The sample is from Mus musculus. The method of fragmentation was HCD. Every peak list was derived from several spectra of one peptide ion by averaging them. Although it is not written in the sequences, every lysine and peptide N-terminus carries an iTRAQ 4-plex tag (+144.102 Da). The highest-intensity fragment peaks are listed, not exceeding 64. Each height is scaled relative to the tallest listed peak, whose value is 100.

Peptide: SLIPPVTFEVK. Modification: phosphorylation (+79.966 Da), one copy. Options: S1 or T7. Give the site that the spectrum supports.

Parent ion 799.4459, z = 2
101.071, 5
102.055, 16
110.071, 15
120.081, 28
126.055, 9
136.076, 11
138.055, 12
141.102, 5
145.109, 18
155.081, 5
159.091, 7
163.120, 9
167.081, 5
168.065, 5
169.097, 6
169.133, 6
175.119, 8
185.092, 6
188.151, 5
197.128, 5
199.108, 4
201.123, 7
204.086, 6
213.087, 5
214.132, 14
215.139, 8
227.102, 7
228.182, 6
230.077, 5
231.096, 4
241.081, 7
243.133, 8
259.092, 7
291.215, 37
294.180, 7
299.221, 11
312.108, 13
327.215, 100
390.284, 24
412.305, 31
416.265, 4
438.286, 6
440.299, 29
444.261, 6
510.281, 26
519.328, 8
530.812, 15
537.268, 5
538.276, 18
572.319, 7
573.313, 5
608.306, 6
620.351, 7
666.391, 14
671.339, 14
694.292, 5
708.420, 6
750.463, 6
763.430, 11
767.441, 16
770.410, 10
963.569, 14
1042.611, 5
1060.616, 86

The modification sits at S1, so the peptide is S(+79.97)LIPPVTFEVK. When tested against b3 at 538.276, y5 at 767.441 and y8 at 1060.616, the placement at S1 holds and the placement at T7 does not.

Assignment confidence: near certain, 99%
Peaks accounted for:
mz,ion
102.055,imm E
120.081,imm F
145.109,whole tag
169.133,int PV-CO
197.128,int PV
201.123,int VT
291.215,y1
294.180,int PPV
312.108,b1
327.215,b2-H3PO4
390.284,y2
440.299,b3-H3PO4
510.281,a3
519.328,y3
530.812,y8²⁺
538.276,b3
666.391,y4
671.339,int PPVTFE
750.463,precursor-H3PO4²⁺
767.441,y5
963.569,y7
1042.611,y8-H2O
1060.616,y8